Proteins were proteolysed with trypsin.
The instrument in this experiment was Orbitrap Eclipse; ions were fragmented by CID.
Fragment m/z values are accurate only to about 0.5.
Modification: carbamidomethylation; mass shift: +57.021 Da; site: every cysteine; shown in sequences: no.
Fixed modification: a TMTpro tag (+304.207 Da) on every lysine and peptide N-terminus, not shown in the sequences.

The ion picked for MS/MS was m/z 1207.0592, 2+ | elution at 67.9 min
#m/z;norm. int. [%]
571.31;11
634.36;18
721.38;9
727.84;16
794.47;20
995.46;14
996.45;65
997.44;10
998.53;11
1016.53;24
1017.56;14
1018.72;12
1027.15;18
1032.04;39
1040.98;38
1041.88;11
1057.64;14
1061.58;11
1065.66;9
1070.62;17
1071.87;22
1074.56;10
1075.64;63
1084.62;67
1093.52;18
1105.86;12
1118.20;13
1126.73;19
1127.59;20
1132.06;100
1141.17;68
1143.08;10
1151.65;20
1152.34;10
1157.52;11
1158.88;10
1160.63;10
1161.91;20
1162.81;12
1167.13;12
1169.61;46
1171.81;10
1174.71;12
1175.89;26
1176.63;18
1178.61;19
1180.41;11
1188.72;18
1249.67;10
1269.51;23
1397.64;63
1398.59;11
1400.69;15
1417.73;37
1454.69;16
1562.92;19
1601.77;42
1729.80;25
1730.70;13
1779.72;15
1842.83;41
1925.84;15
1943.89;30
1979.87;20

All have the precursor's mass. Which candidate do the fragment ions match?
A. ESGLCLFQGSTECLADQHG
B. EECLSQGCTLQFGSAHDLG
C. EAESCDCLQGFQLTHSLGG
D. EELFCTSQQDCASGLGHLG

The peptide is EAESCDCLQGFQLTHSLGG (C).

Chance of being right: 99%
Peak identities: 571.31 -> y6+, 634.36 -> b3+, 721.38 -> b4+, 794.47 -> y8-H2O+, 996.45 -> b6+, 997.44 -> b6+ M+1, 998.53 -> y10-H2O+, 1016.53 -> y10+, 1017.56 -> y10+ M+1, 1040.98 -> b15++, 1084.62 -> b16++, 1127.59 -> y11-NH3+, 1141.17 -> b17++, 1169.61 -> b18++, 1269.51 -> b8+, 1397.64 -> b9+, 1398.59 -> b9+ M+1, 1400.69 -> y13-NH3+, 1417.73 -> y13+, 1454.69 -> b10+, 1601.77 -> b11+, 1729.80 -> b12+, 1730.70 -> b12+ M+1, 1779.72 -> y16+, 1842.83 -> b13+, 1925.84 -> b14-H2O+, 1943.89 -> b14+, 1979.87 -> y18+